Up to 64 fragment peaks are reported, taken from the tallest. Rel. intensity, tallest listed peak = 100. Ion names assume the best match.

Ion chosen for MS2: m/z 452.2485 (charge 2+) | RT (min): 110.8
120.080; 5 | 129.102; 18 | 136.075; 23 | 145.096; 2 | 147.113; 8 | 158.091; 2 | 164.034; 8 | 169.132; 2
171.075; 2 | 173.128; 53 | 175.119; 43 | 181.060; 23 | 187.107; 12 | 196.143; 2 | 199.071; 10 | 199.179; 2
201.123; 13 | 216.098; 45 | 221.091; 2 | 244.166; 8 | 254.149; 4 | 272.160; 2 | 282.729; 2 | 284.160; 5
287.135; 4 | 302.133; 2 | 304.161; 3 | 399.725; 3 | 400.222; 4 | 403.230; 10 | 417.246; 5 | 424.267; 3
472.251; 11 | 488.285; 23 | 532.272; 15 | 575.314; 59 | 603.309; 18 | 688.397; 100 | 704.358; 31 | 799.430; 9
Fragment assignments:
175.12	y1
304.16	y2
417.25	y3
488.29	y4
575.31	y5
688.40	y6
216.10	b2
158.09	y1-NH3
287.14	y2-NH3
400.22	y3-NH3
799.43	y7-NH3
399.73	y7-H2O(2+)
199.07	b2-NH3
173.13	int(LS-CO)
201.12	int(LS)
254.15	int(LSA-H2O)
272.16	int(LSA)
Candidates:
1. SQLSALER (0.99)
Modified residues: none
Formula: C37H66N12O14
Precursor error: +0.3 ppm
Explained intensity: 64%
Backbone bonds with an ion: 6 of 7
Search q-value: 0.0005
Protein: Angiopoietin-related protein 4 (ANGPTL4, Q9BY76)
Residues: 64-71
Observed mass: 902.482 Da
Stretches of unproven order: S1-Q2

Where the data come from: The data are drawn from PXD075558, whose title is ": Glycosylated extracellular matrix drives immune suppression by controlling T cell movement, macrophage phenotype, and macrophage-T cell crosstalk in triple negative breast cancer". Sample species: Homo sapiens. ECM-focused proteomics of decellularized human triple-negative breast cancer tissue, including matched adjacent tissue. Proteolytic enzyme: trypsin. Acquisition instrument: Q Exactive.